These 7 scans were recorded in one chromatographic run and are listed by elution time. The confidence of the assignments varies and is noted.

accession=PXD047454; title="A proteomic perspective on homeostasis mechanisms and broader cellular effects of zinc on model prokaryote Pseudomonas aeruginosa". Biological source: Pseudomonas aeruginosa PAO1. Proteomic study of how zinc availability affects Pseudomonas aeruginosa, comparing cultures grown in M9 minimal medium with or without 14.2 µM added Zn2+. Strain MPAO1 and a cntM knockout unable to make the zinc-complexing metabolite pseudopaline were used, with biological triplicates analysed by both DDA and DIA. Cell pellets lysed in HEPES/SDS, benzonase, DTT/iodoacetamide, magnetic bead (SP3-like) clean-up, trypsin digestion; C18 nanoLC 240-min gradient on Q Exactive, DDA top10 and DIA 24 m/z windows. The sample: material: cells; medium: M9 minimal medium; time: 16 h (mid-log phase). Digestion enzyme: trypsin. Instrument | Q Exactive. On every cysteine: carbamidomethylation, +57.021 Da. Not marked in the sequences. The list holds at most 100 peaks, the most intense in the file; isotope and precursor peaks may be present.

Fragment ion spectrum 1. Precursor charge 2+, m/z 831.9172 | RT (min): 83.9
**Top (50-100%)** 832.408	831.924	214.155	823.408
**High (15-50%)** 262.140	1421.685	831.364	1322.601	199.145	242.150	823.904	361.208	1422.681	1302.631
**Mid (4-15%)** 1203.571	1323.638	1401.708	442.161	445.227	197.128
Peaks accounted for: int. VV = 199.145, a2 = 214.155, b2 = 242.150, y2 = 262.140, y3 = 361.208, p-NH3 2+ = 823.408, p-NH3 2+ iso1 = 823.904, p 2+ = 831.924, b12 = 1203.571, b13 = 1302.631, b14 = 1401.708, y14 = 1421.685, y14 iso1 = 1422.681
Leading candidate: QIVANAGDEPSVVVDK, carrying a sodium ion in place of a proton (+21.982 Da) at an undetermined site, 0.40
Neutral mass: 1661.820 Da

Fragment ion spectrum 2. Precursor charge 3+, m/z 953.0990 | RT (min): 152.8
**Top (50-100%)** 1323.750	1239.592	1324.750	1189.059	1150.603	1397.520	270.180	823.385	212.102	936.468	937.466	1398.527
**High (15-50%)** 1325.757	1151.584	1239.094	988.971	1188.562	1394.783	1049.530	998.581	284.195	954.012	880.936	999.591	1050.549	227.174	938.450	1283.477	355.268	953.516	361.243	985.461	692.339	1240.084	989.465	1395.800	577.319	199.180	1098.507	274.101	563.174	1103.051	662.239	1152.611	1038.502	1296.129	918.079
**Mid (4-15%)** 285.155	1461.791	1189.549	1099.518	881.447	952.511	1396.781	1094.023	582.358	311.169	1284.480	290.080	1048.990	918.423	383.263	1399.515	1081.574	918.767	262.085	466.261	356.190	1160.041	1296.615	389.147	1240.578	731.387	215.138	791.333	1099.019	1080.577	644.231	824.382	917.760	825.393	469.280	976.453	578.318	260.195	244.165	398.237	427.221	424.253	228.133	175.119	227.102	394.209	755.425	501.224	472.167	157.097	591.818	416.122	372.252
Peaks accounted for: y2 = 260.195, b3 = 274.101, int. VQG = 285.155, int. PNV = 311.169, y3 = 361.243, int. CEV = 389.147, b4-H2O = 416.122, b5 = 563.174, y5 = 577.319, y5 iso1 = 578.318, b6-H2O = 644.231, b6 = 662.239, y6 = 692.339, y7 = 823.385, y7 iso1 = 824.382, y7 iso2 = 825.393, y8 = 936.468, y8 iso1 = 937.466, y18-NH3 2+ = 976.453, y19 2+ = 1048.990, y20 2+ = 1098.507, y10 = 1150.603, b12 = 1283.477, b12 iso1 = 1284.480, b13 = 1397.520, b13 iso1 = 1398.527
Leading candidate: DGTCEVVQGDAENPNVTLIMDSETLK and a sodium ion in place of a proton (+21.982 Da), position not fixed by the fragments, 0.90
Neutral mass: 2856.275 Da

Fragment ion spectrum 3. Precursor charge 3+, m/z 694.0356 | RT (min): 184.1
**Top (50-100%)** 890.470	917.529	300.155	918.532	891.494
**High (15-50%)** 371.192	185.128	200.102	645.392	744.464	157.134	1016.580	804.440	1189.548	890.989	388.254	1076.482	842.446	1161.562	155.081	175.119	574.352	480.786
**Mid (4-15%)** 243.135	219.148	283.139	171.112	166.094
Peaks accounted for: b3 = 200.102, b4-H2O = 283.139, int. PTT = 300.155, y5 = 574.352, y6 = 645.392, y7 = 744.464, y16 2+ = 890.470, b11 = 1076.482, b12 = 1189.548
Leading candidate: AGATPPTTLDELFVAADKLK with a sodium ion in place of a proton (+21.982 Da); the site is not settled, 0.40
Neutral mass: 2079.085 Da

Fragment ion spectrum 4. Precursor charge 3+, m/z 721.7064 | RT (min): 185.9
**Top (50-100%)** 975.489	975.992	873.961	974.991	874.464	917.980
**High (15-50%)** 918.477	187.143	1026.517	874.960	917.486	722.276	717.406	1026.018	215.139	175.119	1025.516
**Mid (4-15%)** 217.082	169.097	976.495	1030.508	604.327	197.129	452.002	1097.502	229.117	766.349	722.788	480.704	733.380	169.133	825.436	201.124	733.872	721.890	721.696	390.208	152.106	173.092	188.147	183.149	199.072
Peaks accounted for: int. PA = 169.097, y1 = 175.119, a2 = 187.143, a2 iso1 = 188.147, b2-H2O = 197.129, int. TD-H2O = 199.072, int. DL-CO = 201.124, b2 = 215.139, int. TD = 217.082, int. DL = 229.117, y5 = 604.327, y6 = 717.406, y13 2+ = 733.380, y15 2+ = 825.436, y16 2+ = 873.961, y16 2+ iso1 = 874.464, y16 2+ iso2 = 874.960, y17 2+ = 917.486, y17 2+ iso1 = 917.980, y17 2+ iso2 = 918.477, y18 2+ = 974.991, y18 2+ iso1 = 975.489, y18 2+ iso2 = 975.992, y18 2+ iso3 = 976.495, y19 2+ = 1025.516, y19 2+ iso1 = 1026.018, y19 2+ iso2 = 1026.517
Leading candidate: LTDSPAILAIGEQDLGLQMR with a sodium ion in place of a proton (+21.982 Da) (unlocalised), 0.40
Neutral mass: 2162.097 Da

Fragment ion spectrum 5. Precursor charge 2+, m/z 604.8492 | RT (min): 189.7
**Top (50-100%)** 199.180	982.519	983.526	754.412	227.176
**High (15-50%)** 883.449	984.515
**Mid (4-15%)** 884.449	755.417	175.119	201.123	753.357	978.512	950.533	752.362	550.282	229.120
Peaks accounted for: a2 = 199.180, b2 = 227.176, y7 = 883.449, y7 iso1 = 884.449, a8 = 950.533, b8 = 978.512, y8 = 982.519, y8 iso1 = 983.526
Leading candidate: LIVEYPLQVL with a sodium ion in place of a proton (+21.982 Da); the site is not settled, 0.40
Neutral mass: 1207.684 Da

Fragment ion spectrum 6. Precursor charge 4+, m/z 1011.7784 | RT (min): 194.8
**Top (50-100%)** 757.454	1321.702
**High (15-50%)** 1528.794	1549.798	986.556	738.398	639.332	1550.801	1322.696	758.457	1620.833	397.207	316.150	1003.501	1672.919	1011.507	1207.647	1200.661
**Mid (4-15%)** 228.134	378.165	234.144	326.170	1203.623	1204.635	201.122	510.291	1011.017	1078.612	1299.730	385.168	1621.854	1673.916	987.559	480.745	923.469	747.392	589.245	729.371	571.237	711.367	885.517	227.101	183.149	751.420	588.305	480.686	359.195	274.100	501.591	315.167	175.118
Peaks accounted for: y1 = 175.118, int. VTN = 315.167, int. DVT = 316.150, int. LDP = 326.170, b4 = 359.195, int. YVD = 378.165, b8-H2O = 711.367, b8 = 729.371, y7 = 757.454, y7 iso1 = 758.457, y8 = 885.517, y9 = 986.556, y9 iso1 = 987.559, y11 = 1200.661, y12 = 1299.730, y15 = 1672.919, y15 iso1 = 1673.916
Leading candidate: SAVTEGALVTNGQANAMATVQQLDPIYVDVTQPSTALLR isolated at M+1, 0.50; alternatively SAVTEGALVTN(+0.98)GQANAMATVQQLDPIYVDVTQPSTALLR, 0.05
Neutral mass: 4043.084 Da (M+1 peak)

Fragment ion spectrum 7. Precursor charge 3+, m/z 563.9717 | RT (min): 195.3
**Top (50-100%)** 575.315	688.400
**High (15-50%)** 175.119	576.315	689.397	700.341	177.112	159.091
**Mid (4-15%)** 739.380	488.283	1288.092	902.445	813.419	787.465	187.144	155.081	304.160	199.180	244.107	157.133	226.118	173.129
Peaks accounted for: int. GP = 155.081, imm W = 159.091, y1 = 175.119, int. GW = 244.107, y2 = 304.160, y4 = 488.283, y5 = 575.315, y5 iso1 = 576.315, y6 = 688.400, b7 = 739.380, y7 = 787.465, b8 = 902.445
Leading candidate: LGWEGPVYVISALER isolated at M+1, 0.99
Bond coverage: 7 of 14
Neutral mass: 1688.893 Da (M+1 peak)
Order not fixed by the main ion series: L1-V7, A12-L13